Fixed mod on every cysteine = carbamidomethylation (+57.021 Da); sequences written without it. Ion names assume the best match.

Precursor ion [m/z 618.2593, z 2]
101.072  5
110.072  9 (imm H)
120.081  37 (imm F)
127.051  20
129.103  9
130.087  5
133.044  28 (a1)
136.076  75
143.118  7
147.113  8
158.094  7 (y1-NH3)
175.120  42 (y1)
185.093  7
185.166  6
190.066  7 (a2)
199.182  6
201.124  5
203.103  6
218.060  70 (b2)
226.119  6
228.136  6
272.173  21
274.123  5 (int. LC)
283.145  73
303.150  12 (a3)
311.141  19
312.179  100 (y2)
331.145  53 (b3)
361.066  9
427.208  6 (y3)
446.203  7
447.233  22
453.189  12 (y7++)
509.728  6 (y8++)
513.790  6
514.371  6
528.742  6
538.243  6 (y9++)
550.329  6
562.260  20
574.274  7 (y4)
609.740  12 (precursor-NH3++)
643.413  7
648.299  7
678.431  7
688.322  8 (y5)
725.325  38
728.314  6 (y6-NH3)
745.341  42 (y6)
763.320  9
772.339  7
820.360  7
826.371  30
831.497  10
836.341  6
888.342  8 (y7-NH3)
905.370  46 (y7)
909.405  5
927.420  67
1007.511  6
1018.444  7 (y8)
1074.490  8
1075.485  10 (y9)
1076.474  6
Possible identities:
- CGLCGNFDHR, probability 99%
Modified residues: only the fixed ones; Formula: C49H74N18O16S2; Intensity explained: 48%; Protein's organism: Homo sapiens

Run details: The sample under study is from Homo sapiens. Conditions of this sample: material: colorectal tissue, microdissected cells (FFPE); clinical group: adenoma. The method of fragmentation was HCD.